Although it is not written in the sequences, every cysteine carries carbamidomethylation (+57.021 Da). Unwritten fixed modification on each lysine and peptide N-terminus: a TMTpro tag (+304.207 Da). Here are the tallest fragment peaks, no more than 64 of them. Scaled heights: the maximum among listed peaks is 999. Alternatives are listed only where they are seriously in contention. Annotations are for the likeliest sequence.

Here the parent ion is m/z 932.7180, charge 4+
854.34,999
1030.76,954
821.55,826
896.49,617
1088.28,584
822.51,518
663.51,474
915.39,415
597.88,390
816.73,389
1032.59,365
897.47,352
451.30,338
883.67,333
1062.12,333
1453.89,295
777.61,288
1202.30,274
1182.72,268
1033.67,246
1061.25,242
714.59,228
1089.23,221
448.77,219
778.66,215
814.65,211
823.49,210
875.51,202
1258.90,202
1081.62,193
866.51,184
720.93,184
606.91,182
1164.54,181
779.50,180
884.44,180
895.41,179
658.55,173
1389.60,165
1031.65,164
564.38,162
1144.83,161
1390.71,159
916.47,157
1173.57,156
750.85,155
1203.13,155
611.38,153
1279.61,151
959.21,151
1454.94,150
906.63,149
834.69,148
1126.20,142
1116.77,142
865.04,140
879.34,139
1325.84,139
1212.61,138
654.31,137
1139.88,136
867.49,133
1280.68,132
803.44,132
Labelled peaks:
m/z 451.30: y1
m/z 896.49: y5
m/z 448.77: y5^2+
m/z 1030.76: y16^2+
m/z 1088.28: y17^2+
m/z 1144.83: y18^2+
m/z 1202.30: y19^2+
m/z 1258.90: y20^2+
m/z 1212.61: b9
m/z 663.51: b10^2+
m/z 883.67: b14^2+
m/z 879.34: b6-H2O or y5-NH3
Rank 1: GEFSGDDSLLDLDPEDTVFYVGGVPSNFK (0.90)
Monoisotopic mass: 3726.8438 Da; Error: -0.2 ppm; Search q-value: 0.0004; From protein: Laminin subunit alpha-4 (LAMA4, Q16363); Location: 964-992; Protein's organism: Homo sapiens; Measured neutral mass: 3726.843 Da; Residues the ladder does not order: G1-L9, E15-V24, P25-F28

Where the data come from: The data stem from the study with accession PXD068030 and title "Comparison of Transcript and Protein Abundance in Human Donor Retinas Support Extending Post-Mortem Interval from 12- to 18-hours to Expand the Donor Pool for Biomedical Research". Organism: Homo sapiens. Experimental condition: material: retina (macular punch inferior to fovea); mixed in multiplex: post-mortem interval 12 h and 18 h, 7 donors; fraction: high pH fraction 26% acetonitrile. Proteins were proteolysed with trypsin. These are CID spectra acquired on Orbitrap Eclipse. Fragments were measured at unit resolution, so match them within 0.5 m/z.